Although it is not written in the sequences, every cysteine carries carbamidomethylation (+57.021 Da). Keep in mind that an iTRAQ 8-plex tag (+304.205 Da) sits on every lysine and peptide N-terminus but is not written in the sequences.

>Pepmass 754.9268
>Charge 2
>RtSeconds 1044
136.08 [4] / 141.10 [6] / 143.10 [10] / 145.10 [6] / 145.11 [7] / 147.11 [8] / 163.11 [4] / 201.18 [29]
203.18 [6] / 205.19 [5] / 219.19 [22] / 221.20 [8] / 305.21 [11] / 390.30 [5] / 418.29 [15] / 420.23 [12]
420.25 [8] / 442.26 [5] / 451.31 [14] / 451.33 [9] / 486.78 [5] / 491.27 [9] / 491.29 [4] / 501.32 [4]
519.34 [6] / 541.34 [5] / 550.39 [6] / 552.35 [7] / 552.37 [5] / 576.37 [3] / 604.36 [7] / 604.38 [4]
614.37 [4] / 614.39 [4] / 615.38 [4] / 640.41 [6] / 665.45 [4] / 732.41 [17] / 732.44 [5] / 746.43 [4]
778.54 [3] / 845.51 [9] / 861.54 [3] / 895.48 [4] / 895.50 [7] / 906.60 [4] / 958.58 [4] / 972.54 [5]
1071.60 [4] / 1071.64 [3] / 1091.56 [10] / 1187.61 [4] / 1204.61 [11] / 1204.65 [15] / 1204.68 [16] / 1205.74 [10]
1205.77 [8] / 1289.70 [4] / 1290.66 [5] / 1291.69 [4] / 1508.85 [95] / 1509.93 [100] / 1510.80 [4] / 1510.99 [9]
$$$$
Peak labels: 451.31 y1, 614.39 y2, 1091.56 y6, 418.29 b1, 519.34 b2, 895.48 b5, 501.32 b2-H2O, 390.30 a1, 746.43 parent-NH3^2, 1508.85 parent, 136.08 imm. Y, 305.21 cleaved tag
Shortlist:
#1 LTFNDYK - fairly confident
Modified residues: only the fixed ones
Chemical formula: C56[13C]14H109N15[15N]2O19
Monoisotopic mass: 1507.8496 Da
Mass error: -7.0 ppm
Matched intensity: 27%
Bonds covered: 4 of 6
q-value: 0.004
Protein: MD-2-related lipid-recognition domain-containing protein (Ahy_A07g031635, A0A445C4M4)
Taxon: Arachis hypogaea
Order taken from the database: F3-D5

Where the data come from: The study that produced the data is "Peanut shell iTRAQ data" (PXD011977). Source organism: Arachis hypogaea. Experimental condition: run type: fraction series; material: shell; extract: high-pH reversed-phase peptide fraction; itraq channels: mixed treatment conditions. enzyme=trypsin. Instrument: TripleTOF 5600.